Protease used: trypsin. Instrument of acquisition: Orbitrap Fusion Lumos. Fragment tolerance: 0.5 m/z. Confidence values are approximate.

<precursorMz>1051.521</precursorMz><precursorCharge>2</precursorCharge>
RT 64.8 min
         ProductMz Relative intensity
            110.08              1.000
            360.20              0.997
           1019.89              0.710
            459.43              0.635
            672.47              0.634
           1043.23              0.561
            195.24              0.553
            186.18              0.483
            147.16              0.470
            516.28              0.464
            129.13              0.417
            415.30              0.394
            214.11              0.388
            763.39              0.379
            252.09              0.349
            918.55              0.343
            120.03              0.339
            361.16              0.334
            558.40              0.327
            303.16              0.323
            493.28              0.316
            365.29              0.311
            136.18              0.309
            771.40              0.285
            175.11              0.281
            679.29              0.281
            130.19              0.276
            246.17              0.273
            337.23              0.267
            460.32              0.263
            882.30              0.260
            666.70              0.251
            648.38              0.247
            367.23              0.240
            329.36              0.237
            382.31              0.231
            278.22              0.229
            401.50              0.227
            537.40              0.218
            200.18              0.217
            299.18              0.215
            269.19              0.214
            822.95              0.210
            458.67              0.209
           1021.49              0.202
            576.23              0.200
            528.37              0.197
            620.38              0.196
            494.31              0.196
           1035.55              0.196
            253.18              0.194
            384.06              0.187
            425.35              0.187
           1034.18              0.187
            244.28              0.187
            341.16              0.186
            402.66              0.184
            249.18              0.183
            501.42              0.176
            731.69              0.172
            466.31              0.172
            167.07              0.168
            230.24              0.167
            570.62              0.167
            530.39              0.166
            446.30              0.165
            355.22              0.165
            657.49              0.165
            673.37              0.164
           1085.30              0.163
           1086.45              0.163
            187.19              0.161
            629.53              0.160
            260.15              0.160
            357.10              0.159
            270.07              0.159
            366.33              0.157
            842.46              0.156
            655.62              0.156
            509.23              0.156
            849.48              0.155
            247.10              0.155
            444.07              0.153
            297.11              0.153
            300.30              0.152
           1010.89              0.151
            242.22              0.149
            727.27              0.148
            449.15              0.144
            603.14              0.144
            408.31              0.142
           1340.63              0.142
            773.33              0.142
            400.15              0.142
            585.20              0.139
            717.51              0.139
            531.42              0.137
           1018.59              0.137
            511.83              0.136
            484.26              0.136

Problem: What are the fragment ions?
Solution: 120.03 -> imm F | 129.13 -> y(1)-H2O+ | 147.16 -> y(1)+ | 167.07 -> a(2)+ | 195.24 -> b(2)+ | 246.17 -> y(2)+ | 252.09 -> b(3)+ | 303.16 -> y(3)+ | 337.23 -> a(4)+ | 360.20 -> y(4)+ | 361.16 -> y(4)+ iso1 | 365.29 -> b(4)+ | 459.43 -> y(5)+ | 460.32 -> y(5)+ iso1 | 493.28 -> b(5)+ | 558.40 -> y(6)+ | 672.47 -> y(7)+ | 673.37 -> y(7)+ iso1 | 727.27 -> b(7)+ | 771.40 -> y(8)+ | 842.46 -> b(8)+ | 918.55 -> y(9)+ | 1085.30 -> b(10)+

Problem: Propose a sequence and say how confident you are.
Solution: HGGLQM[Oxidation]SDQDVFVNVVGGVK
Probability: 0.99

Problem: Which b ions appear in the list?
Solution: b2, b3, b4, b5, b7, b8 and b10.